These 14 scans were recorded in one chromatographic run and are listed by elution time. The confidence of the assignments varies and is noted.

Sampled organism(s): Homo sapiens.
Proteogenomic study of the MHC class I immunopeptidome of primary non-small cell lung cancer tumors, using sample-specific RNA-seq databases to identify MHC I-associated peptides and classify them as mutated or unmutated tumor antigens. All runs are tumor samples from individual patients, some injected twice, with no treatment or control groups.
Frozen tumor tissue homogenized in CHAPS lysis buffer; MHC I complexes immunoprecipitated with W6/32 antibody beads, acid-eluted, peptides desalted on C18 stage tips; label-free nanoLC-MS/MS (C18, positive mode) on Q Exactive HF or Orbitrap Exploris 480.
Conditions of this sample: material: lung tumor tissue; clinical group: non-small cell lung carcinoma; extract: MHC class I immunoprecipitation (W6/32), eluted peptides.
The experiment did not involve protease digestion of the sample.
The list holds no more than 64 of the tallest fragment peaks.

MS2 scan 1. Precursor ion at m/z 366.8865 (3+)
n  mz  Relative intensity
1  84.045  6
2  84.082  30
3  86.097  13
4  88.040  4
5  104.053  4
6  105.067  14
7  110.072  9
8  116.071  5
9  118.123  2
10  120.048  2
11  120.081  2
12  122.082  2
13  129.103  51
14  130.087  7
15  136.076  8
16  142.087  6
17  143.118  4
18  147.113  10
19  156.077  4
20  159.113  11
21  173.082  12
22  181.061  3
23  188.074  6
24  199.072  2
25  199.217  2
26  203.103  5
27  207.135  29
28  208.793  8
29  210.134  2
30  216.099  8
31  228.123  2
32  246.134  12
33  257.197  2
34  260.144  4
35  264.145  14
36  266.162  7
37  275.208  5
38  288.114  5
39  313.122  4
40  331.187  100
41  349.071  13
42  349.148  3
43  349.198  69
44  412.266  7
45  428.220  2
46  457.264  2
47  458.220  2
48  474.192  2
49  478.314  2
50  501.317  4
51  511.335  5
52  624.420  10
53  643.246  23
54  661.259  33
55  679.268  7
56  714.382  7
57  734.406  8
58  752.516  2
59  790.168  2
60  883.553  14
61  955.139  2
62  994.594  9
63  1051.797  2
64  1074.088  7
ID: SQMKIVHKK
Confidence in the match: almost certain, 99%
Identified fragments:
129.103  y1-H2O
84.082  K-NH3 immonium
883.553  y7
86.097  L/I immonium
624.420  y5
147.113  y1
110.072  H immonium
994.594  y8-NH3
216.099  b2
412.266  y3
130.087  y1-NH3
84.045  Q-NH3 immonium
275.208  y2
511.335  y4
104.053  M immonium
752.516  y6
199.072  b2-NH3
257.197  y2-H2O

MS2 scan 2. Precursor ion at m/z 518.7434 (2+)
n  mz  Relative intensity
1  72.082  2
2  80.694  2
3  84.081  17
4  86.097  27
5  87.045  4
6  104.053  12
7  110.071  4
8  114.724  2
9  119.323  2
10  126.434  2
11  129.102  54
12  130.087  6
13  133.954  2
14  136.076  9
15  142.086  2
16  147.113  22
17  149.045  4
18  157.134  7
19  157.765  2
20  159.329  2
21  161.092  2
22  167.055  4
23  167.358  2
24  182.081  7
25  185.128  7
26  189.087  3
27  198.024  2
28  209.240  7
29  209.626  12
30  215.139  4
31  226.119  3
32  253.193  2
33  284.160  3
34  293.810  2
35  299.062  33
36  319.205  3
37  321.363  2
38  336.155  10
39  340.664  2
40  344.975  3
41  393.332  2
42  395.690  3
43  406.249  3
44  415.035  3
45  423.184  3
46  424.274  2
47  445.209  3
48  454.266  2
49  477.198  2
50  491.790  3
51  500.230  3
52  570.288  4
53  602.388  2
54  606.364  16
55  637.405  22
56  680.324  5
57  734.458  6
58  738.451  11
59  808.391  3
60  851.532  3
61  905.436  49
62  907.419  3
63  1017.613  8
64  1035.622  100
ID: MPQEKSPGY
Confidence in the match: almost certain, 99%
Identified fragments:
905.436  y8
84.081  K-NH3 immonium
104.053  M immonium
336.155  y3
136.076  Y immonium
182.081  y1
680.324  y6
808.391  y7
423.184  y4
395.690  y7-H2O 2+
340.664  y6 2+

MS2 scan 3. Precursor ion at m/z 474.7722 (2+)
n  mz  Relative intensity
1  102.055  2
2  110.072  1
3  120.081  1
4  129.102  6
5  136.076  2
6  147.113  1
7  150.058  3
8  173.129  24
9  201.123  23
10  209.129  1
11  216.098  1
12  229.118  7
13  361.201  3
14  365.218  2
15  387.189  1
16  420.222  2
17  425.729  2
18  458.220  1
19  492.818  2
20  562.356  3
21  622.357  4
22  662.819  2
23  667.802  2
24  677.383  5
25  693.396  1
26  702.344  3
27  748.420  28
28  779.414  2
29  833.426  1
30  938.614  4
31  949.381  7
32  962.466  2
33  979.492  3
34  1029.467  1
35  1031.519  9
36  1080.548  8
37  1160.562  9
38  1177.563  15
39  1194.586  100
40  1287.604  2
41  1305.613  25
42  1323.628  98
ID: SIADSLKSK
Confidence in the match: almost certain, 99%
Identified fragments:
748.420  y7
173.129  a2
201.123  b2
129.102  y1-H2O
677.383  y6
562.356  y5
387.189  b4
147.113  y1

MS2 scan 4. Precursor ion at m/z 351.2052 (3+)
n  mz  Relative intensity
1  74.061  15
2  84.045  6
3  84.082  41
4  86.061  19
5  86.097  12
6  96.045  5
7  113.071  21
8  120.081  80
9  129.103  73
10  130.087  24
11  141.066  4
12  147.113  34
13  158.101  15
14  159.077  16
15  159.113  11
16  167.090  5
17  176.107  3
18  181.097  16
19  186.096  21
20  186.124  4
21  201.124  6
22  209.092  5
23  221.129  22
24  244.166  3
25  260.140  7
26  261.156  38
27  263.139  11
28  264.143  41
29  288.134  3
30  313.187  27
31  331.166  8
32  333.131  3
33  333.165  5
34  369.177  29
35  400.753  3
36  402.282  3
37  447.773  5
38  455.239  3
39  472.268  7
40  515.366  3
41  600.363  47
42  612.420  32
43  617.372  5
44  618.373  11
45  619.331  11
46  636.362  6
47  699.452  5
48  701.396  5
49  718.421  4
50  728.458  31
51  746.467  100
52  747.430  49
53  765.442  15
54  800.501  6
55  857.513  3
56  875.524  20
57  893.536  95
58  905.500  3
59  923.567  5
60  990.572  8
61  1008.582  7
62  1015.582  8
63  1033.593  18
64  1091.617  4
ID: GTFPRAFKK
Confidence in the match: more likely than not, 75%
Could also be: none of these, less likely, 25%
Identified fragments:
746.467  y6
893.536  y7
120.081  F immonium
129.103  y1-H2O
600.363  int. PRAFK
84.082  K-NH3 immonium
147.113  y1
130.087  y1-NH3
159.077  b2
74.061  y1 2+
472.268  int. FPRA
141.066  b2-H2O
288.134  b3-H2O
905.500  b8

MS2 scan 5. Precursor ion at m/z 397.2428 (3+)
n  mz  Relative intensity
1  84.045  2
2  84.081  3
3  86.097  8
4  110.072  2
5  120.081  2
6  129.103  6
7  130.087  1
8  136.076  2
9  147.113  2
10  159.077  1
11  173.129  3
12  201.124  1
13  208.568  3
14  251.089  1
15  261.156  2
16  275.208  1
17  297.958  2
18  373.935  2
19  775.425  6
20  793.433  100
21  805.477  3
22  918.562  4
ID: ASIISLKSDKK
Confidence in the match: highly likely, 90%
Identified fragments:
86.097  L/I immonium
129.103  y1-H2O
918.562  y8
805.477  y7
84.081  K-NH3 immonium
147.113  y1
275.208  y2
159.077  b2
130.087  y1-NH3

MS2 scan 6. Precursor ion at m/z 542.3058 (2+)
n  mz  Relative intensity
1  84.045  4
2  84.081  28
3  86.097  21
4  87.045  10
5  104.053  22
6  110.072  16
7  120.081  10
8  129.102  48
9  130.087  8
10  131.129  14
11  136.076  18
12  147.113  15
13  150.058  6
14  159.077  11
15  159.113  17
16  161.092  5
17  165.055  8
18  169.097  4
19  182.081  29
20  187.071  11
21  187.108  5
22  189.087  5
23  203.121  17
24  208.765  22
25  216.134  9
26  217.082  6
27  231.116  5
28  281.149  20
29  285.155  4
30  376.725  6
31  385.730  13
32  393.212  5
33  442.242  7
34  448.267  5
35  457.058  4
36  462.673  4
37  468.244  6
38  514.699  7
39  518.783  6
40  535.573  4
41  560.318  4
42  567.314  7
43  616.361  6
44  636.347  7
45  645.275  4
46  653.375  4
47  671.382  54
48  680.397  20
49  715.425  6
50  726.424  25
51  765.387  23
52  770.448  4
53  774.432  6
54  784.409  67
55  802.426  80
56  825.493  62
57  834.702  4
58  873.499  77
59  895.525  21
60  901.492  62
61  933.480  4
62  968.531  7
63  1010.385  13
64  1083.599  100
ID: STSKIVSSFK
Confidence in the match: highly likely, 90%
Identified fragments:
1083.599  p
129.102  y1-H2O
84.081  K-NH3 immonium
86.097  L/I immonium
895.525  y8
680.397  y6
147.113  y1
120.081  F immonium
130.087  y1-NH3
567.314  y5
468.244  y4
616.361  b6
161.092  a2
189.087  b2
448.267  y8 2+

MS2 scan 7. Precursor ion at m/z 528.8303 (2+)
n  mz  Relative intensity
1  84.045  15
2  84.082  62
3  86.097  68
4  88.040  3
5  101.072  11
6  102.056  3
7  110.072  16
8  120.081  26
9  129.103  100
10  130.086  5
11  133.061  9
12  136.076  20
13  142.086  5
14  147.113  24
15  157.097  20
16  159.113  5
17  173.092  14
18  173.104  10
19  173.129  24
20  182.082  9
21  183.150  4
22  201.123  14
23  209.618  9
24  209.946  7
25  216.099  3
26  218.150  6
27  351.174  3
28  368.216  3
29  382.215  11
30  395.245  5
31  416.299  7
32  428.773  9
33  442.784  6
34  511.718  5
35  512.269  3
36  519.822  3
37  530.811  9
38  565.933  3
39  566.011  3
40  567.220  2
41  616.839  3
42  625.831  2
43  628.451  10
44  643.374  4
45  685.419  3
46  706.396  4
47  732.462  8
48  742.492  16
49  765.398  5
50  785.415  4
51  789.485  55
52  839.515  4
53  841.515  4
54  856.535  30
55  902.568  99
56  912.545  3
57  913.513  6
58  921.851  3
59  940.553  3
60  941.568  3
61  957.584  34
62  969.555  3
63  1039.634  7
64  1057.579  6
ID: VTNNVIRLK
Confidence in the match: almost certain, 99%
Identified fragments:
129.103  y1-H2O
86.097  L/I immonium
84.082  K-NH3 immonium
957.584  y8
856.535  y7
147.113  y1
173.129  a2
742.492  y6
201.123  b2
628.451  y5
428.773  y7 2+
416.299  y3
130.086  y1-NH3
839.515  y7-NH3
519.822  p-H2O 2+
940.553  y8-NH3

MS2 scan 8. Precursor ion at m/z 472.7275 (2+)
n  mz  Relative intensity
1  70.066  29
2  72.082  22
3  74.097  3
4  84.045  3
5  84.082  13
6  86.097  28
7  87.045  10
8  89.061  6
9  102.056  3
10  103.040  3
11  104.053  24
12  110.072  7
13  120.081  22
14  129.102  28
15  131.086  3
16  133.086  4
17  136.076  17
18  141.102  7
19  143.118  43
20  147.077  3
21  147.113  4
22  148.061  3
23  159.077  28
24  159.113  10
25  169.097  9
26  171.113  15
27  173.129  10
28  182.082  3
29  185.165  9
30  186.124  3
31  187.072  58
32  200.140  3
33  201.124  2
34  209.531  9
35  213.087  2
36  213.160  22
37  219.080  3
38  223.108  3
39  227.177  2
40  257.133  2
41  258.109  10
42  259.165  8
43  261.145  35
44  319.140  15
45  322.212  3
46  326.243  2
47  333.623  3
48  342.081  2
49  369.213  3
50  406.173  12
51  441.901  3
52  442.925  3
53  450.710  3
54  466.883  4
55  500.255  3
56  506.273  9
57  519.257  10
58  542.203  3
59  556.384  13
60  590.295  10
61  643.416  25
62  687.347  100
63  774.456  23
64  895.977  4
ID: DAAPALSHY
Confidence in the match: almost certain, 99%
Identified fragments:
687.347  y6
187.072  b2
70.066  P immonium
86.097  L/I immonium
159.077  a2
136.076  Y immonium
319.140  y2
406.173  y3
590.295  y5
173.129  int. LS-CO
519.257  y4
258.109  b3
169.097  int. AP
506.273  int. PALSH
110.072  H immonium
141.102  int. AP-CO
369.213  int. PALS
182.082  y1
201.124  int. LS

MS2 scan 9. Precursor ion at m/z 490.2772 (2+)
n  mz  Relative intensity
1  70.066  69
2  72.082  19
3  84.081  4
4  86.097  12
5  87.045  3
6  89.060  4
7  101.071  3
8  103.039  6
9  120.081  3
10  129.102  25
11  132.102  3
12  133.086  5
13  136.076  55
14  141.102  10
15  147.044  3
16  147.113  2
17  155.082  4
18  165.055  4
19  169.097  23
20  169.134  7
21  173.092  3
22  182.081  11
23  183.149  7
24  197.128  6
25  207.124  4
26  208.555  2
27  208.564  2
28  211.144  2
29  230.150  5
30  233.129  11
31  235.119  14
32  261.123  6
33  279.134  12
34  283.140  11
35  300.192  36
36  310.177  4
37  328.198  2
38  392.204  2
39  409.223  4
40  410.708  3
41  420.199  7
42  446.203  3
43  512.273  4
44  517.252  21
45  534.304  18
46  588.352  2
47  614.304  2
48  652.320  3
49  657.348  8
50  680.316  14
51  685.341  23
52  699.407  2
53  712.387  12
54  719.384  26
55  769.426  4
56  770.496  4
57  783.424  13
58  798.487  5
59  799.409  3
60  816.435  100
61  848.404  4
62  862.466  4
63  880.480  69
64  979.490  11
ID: VPASLTTKY
Confidence in the match: almost certain, 99%
Identified fragments:
880.480  y8
70.066  P immonium
136.076  Y immonium
72.082  V immonium
783.424  y7
712.387  y6
86.097  L/I immonium
182.081  y1
169.134  a2
197.128  b2
862.466  y8-H2O
84.081  K-NH3 immonium
512.273  y4
310.177  y2
Another precursor seems to contribute: YPGQPHPAL [z=2] - y1 132.102, b2 261.123, y3 300.192, b4 446.203, y5 534.304, b6 680.316, y7 719.384, y8 816.435, b8 848.404

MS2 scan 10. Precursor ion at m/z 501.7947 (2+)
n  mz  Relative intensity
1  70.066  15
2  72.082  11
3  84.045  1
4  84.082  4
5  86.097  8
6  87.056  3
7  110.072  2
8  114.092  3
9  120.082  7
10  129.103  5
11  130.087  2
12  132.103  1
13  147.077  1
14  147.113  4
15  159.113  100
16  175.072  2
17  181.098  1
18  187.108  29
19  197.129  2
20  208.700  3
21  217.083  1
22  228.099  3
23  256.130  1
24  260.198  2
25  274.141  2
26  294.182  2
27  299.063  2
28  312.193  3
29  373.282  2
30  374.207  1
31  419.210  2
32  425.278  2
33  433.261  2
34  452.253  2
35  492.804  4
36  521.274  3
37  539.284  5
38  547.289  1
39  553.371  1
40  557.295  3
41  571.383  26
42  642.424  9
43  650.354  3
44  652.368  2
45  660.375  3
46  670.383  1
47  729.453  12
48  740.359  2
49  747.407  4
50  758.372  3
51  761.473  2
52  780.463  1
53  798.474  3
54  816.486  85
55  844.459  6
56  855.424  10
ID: SVSSAPTLLK
Confidence in the match: almost certain, 99%
Identified fragments:
159.113  a2
816.486  y8
187.108  b2
571.383  y5
70.066  P immonium
729.453  y7
72.082  V immonium
642.424  y6
86.097  L/I immonium
129.103  y1-H2O
147.113  y1
84.082  K-NH3 immonium
798.474  y8-H2O
312.193  int. PTL
274.141  b3
294.182  int. PTL-H2O
130.087  y1-NH3
373.282  y3
425.278  int. PTLL
260.198  y2
175.072  int. SS
256.130  b3-H2O
147.077  int. SS-CO
553.371  y5-H2O

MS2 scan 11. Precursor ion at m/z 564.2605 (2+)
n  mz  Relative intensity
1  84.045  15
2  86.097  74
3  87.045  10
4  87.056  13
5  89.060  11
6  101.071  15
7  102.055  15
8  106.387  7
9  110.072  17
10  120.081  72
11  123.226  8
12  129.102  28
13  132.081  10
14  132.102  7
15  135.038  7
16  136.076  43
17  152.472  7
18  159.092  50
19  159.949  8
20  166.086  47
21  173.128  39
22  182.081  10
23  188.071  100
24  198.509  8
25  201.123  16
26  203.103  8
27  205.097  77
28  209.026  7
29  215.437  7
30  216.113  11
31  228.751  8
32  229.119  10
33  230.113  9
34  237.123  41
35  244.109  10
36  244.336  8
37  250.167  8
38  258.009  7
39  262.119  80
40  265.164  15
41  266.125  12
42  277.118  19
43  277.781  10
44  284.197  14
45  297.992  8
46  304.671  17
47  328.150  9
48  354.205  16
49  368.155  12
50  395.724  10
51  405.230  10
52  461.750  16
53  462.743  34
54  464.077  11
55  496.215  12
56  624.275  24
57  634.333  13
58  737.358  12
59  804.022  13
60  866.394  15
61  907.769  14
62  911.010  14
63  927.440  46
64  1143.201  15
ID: TEHQQLEGW
Confidence in the match: almost certain, 99%
Identified fragments:
262.119  y2
205.097  y1
86.097  L/I immonium
159.092  W immonium
624.275  b5
110.072  H immonium
84.045  E-H2O immonium
102.055  E immonium
866.394  b7
101.071  Q immonium
368.155  b3
737.358  b6
496.215  b4
244.109  y2-H2O
203.103  a2

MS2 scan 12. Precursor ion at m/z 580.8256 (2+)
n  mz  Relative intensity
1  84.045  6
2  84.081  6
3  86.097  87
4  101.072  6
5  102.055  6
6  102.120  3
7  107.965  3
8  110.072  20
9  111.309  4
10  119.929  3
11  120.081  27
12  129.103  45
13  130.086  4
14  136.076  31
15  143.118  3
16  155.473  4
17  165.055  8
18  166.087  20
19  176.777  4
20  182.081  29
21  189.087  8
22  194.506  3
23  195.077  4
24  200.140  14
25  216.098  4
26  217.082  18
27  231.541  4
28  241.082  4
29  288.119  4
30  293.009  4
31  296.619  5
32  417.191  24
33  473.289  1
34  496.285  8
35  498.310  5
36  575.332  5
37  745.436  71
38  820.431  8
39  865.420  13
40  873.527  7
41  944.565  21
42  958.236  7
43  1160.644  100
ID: SEAKGLIRTW
Confidence in the match: highly likely, 90%
Identified fragments:
1160.644  p
86.097  L/I immonium
745.436  y6
944.565  y8
217.082  b2
189.087  a2
873.527  y7
84.081  K-NH3 immonium
102.055  E immonium
84.045  E-H2O immonium
575.332  y4
288.119  b3

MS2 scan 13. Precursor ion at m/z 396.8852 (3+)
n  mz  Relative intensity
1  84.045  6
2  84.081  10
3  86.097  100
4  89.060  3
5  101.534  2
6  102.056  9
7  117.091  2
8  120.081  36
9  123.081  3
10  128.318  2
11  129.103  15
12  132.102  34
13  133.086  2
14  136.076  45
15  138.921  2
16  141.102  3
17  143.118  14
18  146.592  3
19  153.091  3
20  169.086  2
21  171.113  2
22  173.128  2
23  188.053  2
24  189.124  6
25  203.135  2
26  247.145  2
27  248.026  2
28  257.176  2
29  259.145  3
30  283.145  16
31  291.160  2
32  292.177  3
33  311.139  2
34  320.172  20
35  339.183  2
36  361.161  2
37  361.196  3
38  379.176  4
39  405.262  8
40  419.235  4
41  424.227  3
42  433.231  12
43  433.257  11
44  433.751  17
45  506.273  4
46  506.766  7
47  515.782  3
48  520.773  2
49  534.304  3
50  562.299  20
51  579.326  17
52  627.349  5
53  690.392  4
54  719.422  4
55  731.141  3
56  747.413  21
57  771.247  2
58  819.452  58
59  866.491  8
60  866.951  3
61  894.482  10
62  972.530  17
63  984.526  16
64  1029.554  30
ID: RYLEKFYGL
Confidence in the match: almost certain, 99%
Identified fragments:
86.097  L/I immonium
819.452  b6-H2O
136.076  Y immonium
120.081  F immonium
132.102  y1
562.299  b4
320.172  b2
283.145  int. FY-CO
433.257  b3
84.081  K-NH3 immonium
102.056  E immonium
405.262  a3
189.124  y2
84.045  E-H2O immonium
627.349  y5
419.235  b6 2+
690.392  b5
534.304  a4
292.177  a2
311.139  int. FY
171.113  y2-H2O

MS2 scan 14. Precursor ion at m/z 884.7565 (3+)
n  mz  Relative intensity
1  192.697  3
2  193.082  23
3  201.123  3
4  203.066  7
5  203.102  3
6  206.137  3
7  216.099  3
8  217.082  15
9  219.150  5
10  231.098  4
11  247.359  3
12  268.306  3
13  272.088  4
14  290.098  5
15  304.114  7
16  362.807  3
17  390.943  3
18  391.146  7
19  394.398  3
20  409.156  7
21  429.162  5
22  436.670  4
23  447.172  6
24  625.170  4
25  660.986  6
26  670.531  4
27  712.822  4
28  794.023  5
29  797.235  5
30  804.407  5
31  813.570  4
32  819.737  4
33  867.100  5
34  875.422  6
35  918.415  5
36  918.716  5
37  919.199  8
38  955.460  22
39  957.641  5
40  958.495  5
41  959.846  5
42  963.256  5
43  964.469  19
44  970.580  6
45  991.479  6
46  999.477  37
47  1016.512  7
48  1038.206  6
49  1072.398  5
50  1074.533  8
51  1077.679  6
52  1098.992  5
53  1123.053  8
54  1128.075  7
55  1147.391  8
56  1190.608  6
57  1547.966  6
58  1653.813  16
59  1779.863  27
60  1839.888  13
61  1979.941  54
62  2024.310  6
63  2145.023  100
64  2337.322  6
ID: TEDTYKPRIYTSPTWSAFVTDSS
Confidence in the match: highly likely, 90%
Identified fragments:
2145.023  b18
1979.941  b17-H2O
999.477  b17 2+
193.082  y2
955.460  b16-NH3 2+
1653.813  b14
217.082  int. DT
1839.888  b15
391.146  y4-H2O
203.066  int. DS
409.156  y4
304.114  int. TDS
447.172  b4
991.479  b8
429.162  b4-H2O
290.098  y3-H2O
231.098  b2
203.102  a2
201.123  int. VT